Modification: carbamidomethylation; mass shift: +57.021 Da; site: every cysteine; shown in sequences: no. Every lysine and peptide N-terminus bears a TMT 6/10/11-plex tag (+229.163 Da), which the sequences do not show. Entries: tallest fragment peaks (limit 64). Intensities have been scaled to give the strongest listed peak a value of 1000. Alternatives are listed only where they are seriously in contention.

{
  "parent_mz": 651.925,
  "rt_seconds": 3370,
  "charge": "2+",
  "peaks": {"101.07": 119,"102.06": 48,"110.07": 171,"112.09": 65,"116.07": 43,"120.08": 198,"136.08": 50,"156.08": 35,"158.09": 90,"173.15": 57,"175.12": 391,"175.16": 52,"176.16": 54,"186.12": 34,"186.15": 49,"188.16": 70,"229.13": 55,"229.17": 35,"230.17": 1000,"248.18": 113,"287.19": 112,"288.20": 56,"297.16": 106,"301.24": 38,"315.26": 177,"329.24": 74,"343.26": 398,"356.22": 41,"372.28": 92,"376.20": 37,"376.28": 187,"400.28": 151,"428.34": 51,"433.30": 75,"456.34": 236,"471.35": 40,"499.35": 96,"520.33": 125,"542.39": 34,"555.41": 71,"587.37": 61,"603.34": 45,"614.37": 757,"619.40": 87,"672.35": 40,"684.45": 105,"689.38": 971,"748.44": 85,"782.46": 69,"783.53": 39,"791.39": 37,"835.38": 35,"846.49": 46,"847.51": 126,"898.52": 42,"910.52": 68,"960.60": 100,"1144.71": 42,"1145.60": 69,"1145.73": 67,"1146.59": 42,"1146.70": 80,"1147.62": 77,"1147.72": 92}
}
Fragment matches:
376.28	y(1) +K
433.30	y(2) +G
520.33	y(3) +S
619.40	y(4) +V
748.44	y(5) +E
847.51	y(6) +V
960.60	y(7) +I
343.26	b(1) +L
456.34	b(2) +I
555.41	b(3) +V
684.45	b(4) +E
783.53	b(5) +V
315.26	a(1)
428.34	a(2)
102.06	imm E
230.17	intact tag
Peptide candidates: {"LIVEVSGK": "99%"}
Mods: only the fixed ones
Formula: C54[13C]8H109N11[15N]2O16
Calculated monoisotopic mass: 1301.8324 Da
Matched intensity: 36%
Backbone bonds with an ion: 7 of 7
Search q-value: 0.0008
Organism: Oreochromis niloticus
Observed mass: 1301.835 Da
Residues whose order the peaks leave open: none
Probably mixed in: GLVDPAQFAR [z=2] - y(1) 175.12, b(2) 400.28, b(3) 499.35, b(4) 614.37, y(6) 689.38, b(6) 782.46, b(7) 910.52

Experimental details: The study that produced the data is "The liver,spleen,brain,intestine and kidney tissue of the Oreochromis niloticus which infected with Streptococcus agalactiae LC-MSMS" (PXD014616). The sample originates from Oreochromis niloticus niloticus. Nile tilapia were infected with a virulent Streptococcus agalactiae strain (HN016) or its attenuated passage-derived strain (YM001), alongside uninfected controls, to study how the pathogen causes acute meningitis. Host tissues were analysed by TMT-labelled quantitative proteomics with high-pH peptide fractionation. Sample conditions: fraction: 5. The proteins were cleaved with trypsin. The spectra come from Q Exactive, and fragmentation was by HCD.